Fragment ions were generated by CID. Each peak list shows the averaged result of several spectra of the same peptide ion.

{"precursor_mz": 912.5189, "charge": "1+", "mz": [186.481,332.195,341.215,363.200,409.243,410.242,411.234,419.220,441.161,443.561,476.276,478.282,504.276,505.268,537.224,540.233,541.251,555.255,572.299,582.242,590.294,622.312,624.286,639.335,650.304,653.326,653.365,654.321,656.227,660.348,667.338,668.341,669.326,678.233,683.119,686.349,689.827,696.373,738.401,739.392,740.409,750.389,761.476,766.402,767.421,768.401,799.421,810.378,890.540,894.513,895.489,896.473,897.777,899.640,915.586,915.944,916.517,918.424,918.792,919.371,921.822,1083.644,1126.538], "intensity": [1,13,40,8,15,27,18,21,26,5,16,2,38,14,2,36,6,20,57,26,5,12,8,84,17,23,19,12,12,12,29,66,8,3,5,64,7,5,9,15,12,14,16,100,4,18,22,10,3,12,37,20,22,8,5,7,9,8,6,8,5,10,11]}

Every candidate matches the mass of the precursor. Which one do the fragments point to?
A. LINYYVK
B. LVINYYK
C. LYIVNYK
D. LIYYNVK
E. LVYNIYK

Candidate A.

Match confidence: 0.99
Labelled peaks: 409.243 (y3), 572.299 (y4), 686.349 (y5), 799.421 (y6), 341.215 (b3), 504.276 (b4), 667.338 (b5), 766.402 (b6), 669.326 (y5-NH3), 650.304 (b5-NH3), 476.276 (a4), 639.335 (a5), 738.401 (a6), 894.513 (prec-H2O), 895.489 (prec-NH3), 540.233 (internal NYYV)